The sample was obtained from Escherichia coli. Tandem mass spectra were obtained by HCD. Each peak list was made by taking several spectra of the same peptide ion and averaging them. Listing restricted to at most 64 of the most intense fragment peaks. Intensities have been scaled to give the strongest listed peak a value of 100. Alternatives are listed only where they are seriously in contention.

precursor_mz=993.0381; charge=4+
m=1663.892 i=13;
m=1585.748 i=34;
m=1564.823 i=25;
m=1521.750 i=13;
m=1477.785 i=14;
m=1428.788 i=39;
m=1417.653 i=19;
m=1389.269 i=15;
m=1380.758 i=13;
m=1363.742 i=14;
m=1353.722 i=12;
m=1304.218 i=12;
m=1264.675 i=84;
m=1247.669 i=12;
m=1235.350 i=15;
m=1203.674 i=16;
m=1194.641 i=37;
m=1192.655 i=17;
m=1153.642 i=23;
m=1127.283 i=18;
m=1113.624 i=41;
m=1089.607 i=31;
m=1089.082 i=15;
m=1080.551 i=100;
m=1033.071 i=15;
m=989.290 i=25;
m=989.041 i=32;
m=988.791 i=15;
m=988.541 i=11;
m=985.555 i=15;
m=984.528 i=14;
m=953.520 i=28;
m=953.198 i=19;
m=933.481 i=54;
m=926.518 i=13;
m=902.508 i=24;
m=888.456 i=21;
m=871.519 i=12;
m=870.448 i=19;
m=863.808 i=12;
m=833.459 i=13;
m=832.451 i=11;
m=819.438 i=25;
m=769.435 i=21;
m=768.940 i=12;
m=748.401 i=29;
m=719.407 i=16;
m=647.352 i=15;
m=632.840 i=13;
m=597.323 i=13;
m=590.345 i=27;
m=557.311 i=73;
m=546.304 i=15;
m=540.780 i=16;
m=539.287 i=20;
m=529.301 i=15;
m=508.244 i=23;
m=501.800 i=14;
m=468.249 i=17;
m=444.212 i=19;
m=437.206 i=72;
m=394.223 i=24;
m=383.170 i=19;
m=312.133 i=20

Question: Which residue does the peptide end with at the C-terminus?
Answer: Arginine, i.e. R.

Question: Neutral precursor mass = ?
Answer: Using (m/z − 1.00728) × 4, the mass is 3968.123 Da.

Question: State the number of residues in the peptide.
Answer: 38 residues long.

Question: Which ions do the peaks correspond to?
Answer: b3 (394.223) | y10(2+) (540.780) | y5 (546.304) | b10(2+) (557.311) | b5 (590.345) | y11(2+) (597.323) | y12(2+) (632.840) | y6 (647.352) | b14(2+) (719.407) | y7 (748.401) | b15(2+) (768.940) | b22(3+) (769.435) | y8 (819.438) | y16(2+) (832.451) | b16(2+) (833.459) | b8 (871.519) | b26(3+) (902.508) | y9 (933.481) | b18-17(2+) (953.520) | b9 (985.555) | y19(2+) (988.541) | prec-17(4+) (988.791) | b19-17(2+) (989.041) | b20(2+) (1033.071) | y10 (1080.551) | b21(2+) (1089.607) | b10 (1113.624) | y33(3+) (1127.283) | b22(2+) (1153.642) | y35(3+) (1192.655) | b35(3+) (1203.674) | y36(3+) (1235.350) | y12 (1264.675) | y13 (1363.742) | y28(2+) (1428.788) | y14 (1477.785) | y15 (1564.823) | y16 (1663.892)

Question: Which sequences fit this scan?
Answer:
* HQKPVPALNQPGGIVEKEAAIQVSNVAIFNATTGKADR 99%

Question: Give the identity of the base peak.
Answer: The peak at m/z 1080.551 is the ion y10, which here means the last 10 residues (FNATTGKADR), charge 1+.

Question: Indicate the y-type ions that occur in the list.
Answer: y5, y6, y7, y8, y9, y10, y11, y12, y13, y14, y15, y16, y19, y28, y33, y35 and y36.